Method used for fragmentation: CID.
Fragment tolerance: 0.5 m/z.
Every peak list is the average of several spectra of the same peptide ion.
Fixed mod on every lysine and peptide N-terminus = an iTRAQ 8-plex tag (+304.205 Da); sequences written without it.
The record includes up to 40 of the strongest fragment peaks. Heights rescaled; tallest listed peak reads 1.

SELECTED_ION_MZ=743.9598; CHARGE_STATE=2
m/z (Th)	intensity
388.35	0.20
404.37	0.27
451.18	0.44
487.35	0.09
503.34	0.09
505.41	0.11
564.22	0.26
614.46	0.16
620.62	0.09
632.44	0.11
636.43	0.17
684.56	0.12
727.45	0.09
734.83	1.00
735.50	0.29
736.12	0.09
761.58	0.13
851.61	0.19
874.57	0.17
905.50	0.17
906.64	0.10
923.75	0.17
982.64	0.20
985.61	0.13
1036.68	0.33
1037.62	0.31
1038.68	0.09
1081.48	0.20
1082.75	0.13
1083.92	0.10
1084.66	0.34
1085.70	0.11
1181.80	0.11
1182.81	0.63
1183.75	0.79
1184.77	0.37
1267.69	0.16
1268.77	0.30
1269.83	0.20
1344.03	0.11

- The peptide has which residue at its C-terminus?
  Lysine, symbol K.

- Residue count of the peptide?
  Its length is 8 residues.

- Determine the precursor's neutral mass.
  Evaluating 2 × (m/z − 1.00728) gives 1485.905 Da.

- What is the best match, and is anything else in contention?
  TVMSSIIK
Confidence: 0.98
Not ruled out: none

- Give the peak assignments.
  y1 = 451.18; y2 = 564.22; y5 = 851.61; y6 = 982.64; y7 = 1081.48; b2 = 505.41; b3 = 636.43; b6 = 923.75; b7 = 1036.68; b2-H2O = 487.35; b6-H2O = 905.50; p-H2O++ = 734.83; b6-H2O M+1 = 906.64

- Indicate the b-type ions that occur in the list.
  b2, b3, b6 and b7.

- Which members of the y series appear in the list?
  y1, y2, y5, y6 and y7.

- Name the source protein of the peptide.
  Assimilatory sulfite reductase (ferredoxin), chloroplastic (SIR, Q9LZ66), residues 182 to 189.